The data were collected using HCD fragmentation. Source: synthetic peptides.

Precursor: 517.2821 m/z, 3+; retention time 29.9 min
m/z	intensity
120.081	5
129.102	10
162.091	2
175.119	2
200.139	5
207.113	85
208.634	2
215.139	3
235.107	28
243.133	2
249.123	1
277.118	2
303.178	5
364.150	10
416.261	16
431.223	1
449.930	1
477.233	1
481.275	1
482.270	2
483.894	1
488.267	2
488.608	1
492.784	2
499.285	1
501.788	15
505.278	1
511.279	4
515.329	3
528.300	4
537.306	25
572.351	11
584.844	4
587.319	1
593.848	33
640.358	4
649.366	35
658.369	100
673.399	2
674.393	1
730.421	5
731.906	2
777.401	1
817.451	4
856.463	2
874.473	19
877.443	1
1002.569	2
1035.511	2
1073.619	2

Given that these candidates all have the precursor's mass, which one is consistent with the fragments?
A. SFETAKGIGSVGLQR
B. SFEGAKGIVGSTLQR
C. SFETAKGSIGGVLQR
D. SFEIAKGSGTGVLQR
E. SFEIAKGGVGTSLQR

D = SFEIAKGSGTGVLQR.

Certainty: confident
Assigned peaks: 175.119 y1, 303.178 y2, 416.261 y3, 208.634 y3 2+, 515.329 y4, 572.351 y5, 673.399 y6, 730.421 y7, 817.451 y8, 874.473 y9, 1002.569 y10, 501.788 y10 2+, 537.306 y11 2+, 593.848 y12 2+, 658.369 y13 2+, 731.906 y14 2+, 235.107 b2, 364.150 b3, 477.233 b4, 877.443 b9, 1035.511 b11, 856.463 y9-H2O, 492.784 y10-H2O 2+, 528.300 y11-H2O 2+, 584.844 y12-H2O 2+, 649.366 y13-H2O 2+, 207.113 a2, 511.279 p-H2O 3+, 200.139 internal AK, 215.139 internal EI-CO, 243.133 internal EI, 249.123 internal FE-CO, 277.118 internal FE, 120.081 Imm-F